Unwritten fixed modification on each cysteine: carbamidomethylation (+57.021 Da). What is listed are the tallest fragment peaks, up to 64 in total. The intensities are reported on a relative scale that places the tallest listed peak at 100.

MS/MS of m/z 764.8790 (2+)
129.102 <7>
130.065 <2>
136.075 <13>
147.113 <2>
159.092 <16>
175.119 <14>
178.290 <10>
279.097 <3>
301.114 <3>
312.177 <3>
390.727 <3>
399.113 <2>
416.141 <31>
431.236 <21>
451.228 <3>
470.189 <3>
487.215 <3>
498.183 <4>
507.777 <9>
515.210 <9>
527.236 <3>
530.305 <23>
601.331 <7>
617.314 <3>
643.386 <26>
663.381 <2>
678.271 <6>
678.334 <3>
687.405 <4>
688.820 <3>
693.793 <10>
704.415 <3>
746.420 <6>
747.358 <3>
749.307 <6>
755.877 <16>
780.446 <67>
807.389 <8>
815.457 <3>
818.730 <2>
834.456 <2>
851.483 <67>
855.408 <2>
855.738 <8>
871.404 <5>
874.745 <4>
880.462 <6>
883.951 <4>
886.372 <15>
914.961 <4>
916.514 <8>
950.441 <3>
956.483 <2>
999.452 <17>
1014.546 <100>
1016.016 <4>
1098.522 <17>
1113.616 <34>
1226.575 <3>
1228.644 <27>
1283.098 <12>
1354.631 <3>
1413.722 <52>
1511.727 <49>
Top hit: DGQDVYAHLVQQR
How sure: 0.99
Mods: none; Error: +0.3 ppm; Cleavages seen: 11 of 12; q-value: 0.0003; Protein: Antigen peptide transporter 2 (Tap2, P36371); Residues: 687-699
Matched peaks: 175.119 = y1 +R | 431.236 = y3 +QQ | 530.305 = y4 +V | 643.386 = y5 +L | 780.446 = y6 +H | 390.727 = y6++ | 851.483 = y7 +A | 1014.546 = y8 +Y | 507.777 = y8++ | 1113.616 = y9 +V | 1228.644 = y10 +D | 1413.722 = y12 +GQ | 301.114 = b3 +DGQ | 416.141 = b4 +D | 515.210 = b5 +V | 678.271 = b6 +Y | 749.307 = b7 +A | 886.372 = b8 +H | 999.452 = b9 +L | 1098.522 = b10 +V | 1226.575 = b11 +Q | 1354.631 = b12 +Q | 834.456 = y7-NH3 | 399.113 = b4-NH3 | 498.183 = b5-NH3 | 487.215 = a5 | 755.877 = parent-H2O++ | 136.075 = Y immonium

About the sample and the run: Taxon: Mus musculus. Conditions of this sample: material: CD4+ effector T cells; extract: Strep-Tactin affinity purification of PD-1 complexes. The peptides come from proteins digested with trypsin. The instrument in this experiment was Orbitrap Fusion Lumos. Multiply charged fragments may be listed at their singly charged m/z, since the data were charge-deconvoluted.